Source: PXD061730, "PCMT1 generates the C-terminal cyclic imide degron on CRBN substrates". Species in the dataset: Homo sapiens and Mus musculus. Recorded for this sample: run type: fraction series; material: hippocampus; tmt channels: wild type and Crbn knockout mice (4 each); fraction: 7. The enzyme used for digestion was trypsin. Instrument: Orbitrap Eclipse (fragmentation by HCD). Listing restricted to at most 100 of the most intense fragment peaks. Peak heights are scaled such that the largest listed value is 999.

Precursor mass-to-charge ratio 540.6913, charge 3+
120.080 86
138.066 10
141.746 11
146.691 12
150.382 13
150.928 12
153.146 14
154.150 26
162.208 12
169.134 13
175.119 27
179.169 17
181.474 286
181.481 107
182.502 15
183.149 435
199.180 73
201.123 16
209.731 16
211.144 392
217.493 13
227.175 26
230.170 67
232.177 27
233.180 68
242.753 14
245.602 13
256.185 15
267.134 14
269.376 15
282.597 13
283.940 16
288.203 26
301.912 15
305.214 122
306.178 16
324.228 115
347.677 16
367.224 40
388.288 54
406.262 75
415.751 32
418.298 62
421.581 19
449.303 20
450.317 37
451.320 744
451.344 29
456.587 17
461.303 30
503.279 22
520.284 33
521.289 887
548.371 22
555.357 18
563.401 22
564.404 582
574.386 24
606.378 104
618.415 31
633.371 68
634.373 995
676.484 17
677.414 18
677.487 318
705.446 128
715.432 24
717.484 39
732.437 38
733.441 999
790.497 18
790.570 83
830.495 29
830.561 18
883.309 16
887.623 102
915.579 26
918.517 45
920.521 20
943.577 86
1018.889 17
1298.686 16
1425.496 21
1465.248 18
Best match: (+304.21)-TDLVPLLLK(+304.21)
Match confidence: 99%
Chemical formula: C64[13C]14H136N12[15N]4O19
Calculated mass: 1619.0519 Da
Intensity explained: 77%
Protein match: Ankyrin repeat domain-containing protein 27 (Ankrd27, Q3UMR0)
Protein's organism: Mus musculus
Residues whose order the peaks leave open: none
Identified fragments:
b4: 733.441
b3: 634.373
b2: 521.289
y1: 451.320
y2: 564.404
PL-CO internal: 183.149
PL internal: 211.144
y3: 677.487
a4: 705.446
intact tag: 305.214
PLL internal: 324.228
a3: 606.378
y5: 887.623
b6: 943.577
y4: 790.570
b1: 406.262
LL-CO internal: 199.180
b5: 830.495
a6: 915.579
LL internal: 227.175
b4-H2O: 715.432
b2-H2O: 503.279